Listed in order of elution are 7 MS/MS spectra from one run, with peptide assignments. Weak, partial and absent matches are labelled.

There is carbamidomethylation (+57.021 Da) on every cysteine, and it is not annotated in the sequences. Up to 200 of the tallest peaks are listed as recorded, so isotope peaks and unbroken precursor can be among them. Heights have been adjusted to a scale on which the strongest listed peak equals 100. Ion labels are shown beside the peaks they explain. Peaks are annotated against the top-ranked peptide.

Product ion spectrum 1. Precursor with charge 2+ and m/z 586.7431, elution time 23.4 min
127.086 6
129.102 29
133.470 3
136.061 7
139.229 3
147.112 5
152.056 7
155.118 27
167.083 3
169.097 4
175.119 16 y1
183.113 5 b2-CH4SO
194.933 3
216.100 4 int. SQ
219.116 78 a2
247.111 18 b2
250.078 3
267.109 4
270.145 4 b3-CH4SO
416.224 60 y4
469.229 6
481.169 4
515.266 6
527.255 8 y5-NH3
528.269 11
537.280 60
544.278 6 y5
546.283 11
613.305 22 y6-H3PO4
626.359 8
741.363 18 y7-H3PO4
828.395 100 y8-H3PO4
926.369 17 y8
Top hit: M[Oxidation]VSQS[Phospho]QPGSR
Match probability: 95%
Modifications: oxidation on M1 and phosphorylation on S5
Calculated monoisotopic mass: 1171.4693 Da

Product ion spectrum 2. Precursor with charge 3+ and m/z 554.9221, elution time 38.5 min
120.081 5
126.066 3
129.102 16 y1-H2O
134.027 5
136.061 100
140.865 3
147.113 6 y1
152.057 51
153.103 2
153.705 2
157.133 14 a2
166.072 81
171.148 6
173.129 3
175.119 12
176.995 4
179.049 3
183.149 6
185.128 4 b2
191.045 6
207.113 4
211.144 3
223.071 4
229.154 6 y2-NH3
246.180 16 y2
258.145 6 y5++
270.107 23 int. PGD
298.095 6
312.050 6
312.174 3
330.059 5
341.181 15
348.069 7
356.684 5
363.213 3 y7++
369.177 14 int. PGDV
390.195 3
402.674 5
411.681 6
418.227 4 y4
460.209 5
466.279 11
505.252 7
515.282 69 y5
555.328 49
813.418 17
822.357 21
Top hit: ALCHTTSS[Phospho]PLPGDVK
Match probability: 65%
Alternatives: ALCHTTS[Phospho]SPLPGDVK (prob. 20%); ALCHTT[Phospho]SSPLPGDVK (prob. 5%)
Positional isomers that this scan does not fully resolve.

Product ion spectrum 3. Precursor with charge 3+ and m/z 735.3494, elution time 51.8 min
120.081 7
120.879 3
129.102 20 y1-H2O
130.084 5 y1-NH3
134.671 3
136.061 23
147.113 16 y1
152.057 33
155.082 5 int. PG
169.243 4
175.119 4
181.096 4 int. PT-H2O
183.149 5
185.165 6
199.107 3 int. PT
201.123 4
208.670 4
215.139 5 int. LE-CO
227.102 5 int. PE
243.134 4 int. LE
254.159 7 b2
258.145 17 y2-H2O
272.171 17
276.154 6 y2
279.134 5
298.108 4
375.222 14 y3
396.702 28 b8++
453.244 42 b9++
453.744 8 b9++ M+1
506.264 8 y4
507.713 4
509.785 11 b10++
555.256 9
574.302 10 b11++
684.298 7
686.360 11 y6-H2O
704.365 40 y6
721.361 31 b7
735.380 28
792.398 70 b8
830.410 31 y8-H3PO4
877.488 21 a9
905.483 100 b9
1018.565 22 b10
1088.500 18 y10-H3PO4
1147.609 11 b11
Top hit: RPGPSPEALLEEGS[Phospho]PTMVEK
Match probability: 99%
Modifications: phosphorylation on S14
Calculated monoisotopic mass: 2203.0232 Da
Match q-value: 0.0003

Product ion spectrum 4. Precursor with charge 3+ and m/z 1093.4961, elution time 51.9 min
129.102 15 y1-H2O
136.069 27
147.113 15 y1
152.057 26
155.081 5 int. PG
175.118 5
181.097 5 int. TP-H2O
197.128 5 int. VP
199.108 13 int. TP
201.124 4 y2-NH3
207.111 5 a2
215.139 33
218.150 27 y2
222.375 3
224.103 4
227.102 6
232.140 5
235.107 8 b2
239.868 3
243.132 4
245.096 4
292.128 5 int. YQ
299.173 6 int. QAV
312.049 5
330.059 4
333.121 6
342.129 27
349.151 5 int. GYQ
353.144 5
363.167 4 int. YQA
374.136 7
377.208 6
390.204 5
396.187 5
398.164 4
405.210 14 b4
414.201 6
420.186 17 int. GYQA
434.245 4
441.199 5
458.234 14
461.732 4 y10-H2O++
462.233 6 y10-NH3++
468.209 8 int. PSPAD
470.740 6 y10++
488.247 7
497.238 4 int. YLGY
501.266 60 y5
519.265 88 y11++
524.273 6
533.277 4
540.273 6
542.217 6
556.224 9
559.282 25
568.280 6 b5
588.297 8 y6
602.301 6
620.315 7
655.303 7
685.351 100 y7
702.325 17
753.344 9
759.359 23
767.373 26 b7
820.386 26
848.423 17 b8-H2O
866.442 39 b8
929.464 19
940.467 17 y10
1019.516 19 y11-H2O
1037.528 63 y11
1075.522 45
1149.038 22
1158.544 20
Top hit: AYLGYQAVPSGSSGSLSTSSS[Phospho]SSPPGTPSPADAK
Match probability: 20%
Alternatives: AYLGYQAVPSGSSGSLSTSSSSS[Phospho]PPGTPSPADAK (prob. 15%); AYLGYQAVPSGSSGSLSTSS[Phospho]SSSPPGTPSPADAK (prob. 10%); AYLGYQAVPSGSSGSLSTSSSS[Phospho]SPPGTPSPADAK (prob. 10%)
Positional isomers that this scan does not fully resolve.

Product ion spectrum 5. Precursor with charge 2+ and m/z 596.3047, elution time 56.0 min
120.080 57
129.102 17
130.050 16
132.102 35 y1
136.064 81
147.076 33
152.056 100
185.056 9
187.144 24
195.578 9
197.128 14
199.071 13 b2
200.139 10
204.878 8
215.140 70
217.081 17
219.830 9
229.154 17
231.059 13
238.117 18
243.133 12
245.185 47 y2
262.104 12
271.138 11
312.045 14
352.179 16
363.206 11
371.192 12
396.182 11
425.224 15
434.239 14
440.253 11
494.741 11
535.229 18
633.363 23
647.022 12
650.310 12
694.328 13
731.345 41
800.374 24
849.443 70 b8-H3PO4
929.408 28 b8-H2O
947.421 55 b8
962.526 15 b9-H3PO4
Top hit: [Gln->pyro-Glu]-QSS[Phospho]ILNQLLL
Match probability: 90%
Modifications: cyclisation to pyroglutamate on the N-terminus and phosphorylation on S3
Calculated monoisotopic mass: 1190.5948 Da
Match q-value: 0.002

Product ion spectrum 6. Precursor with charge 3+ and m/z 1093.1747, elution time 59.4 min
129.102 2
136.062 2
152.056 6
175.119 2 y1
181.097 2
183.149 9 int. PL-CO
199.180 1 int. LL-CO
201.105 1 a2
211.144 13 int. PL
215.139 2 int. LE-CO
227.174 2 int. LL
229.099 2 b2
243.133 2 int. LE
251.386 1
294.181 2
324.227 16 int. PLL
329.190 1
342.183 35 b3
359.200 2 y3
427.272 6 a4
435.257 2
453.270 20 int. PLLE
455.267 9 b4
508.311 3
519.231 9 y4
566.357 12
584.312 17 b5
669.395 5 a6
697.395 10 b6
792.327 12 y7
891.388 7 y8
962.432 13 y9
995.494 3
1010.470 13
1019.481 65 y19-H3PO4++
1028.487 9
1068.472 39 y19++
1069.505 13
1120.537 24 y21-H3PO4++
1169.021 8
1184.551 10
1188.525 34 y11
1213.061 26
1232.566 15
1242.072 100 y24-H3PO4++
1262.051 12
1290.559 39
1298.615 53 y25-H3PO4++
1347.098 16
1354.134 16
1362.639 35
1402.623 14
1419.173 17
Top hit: MPLLELGGETTPPLSTERS[Phospho]PEAVGSECPSR
Match probability: 65%
Alternatives: MPLLELGGETTPPLS[Phospho]TERSPEAVGSECPSR (prob. 15%); MPLLELGGETTPPLST[Phospho]ERSPEAVGSECPSR (prob. 5%)
Positional isomers that this scan does not fully resolve.

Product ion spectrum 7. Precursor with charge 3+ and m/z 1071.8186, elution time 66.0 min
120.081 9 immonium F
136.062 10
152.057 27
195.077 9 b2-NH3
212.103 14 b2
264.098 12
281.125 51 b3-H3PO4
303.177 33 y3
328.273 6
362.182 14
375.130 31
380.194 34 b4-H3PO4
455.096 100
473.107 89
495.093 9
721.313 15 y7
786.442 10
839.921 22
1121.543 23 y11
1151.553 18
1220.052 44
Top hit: NPS[Phospho]VIFSSCGDLDLLEHQTSLVSSEDGAR
Match probability: 45%
Alternatives: NPSVIFS[Phospho]SCGDLDLLEHQTSLVSSEDGAR (prob. 20%); NPSVIFSS[Phospho]CGDLDLLEHQTSLVSSEDGAR (prob. 20%)
Positional isomers that this scan does not fully resolve.

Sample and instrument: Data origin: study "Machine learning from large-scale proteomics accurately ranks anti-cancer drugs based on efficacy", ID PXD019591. Sample from Homo sapiens. Recorded for this sample: material: cancer cell line. Proteins were digested with trypsin. Data acquired on Q Exactive Plus.